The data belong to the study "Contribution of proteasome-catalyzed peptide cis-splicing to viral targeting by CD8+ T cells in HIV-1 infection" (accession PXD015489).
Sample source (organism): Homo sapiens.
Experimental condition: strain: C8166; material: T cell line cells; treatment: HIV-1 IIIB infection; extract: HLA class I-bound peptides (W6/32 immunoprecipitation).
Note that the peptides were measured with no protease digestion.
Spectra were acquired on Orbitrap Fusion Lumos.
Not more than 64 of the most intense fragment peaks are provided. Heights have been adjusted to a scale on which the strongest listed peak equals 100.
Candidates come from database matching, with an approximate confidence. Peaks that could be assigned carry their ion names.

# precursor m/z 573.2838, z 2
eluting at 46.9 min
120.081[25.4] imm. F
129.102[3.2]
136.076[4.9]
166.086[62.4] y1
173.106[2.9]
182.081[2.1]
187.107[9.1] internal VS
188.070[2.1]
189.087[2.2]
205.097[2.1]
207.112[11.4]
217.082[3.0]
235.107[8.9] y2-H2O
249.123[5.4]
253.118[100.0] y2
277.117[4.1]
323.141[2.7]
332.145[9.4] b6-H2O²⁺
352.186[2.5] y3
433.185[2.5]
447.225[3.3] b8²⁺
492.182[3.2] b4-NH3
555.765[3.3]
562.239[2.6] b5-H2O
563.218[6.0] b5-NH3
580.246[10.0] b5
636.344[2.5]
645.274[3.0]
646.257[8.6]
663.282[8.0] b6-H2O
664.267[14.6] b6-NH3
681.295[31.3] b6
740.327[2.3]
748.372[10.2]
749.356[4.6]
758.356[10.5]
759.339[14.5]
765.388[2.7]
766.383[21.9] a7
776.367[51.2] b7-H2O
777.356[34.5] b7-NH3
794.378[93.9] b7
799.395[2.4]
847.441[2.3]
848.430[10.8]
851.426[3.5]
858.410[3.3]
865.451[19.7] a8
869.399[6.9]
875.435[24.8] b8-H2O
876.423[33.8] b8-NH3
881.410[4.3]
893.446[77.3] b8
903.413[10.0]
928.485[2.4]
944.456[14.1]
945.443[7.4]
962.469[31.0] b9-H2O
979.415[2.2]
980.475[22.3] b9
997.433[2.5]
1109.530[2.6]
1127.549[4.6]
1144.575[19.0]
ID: QENHATLVSF
Estimated probability: 99%
Modified residues: none | Molecular formula: C50H76N14O17 | Share of listed intensity explained: 77% | Backbone bonds with an ion: 5 of 9 | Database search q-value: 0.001 | Source protein: Protein SHQ1 homolog (SHQ1, Q6PI26) | Protein positions: 236-245 | Species: Homo sapiens | Order not fixed by the main ion series: Q1-A5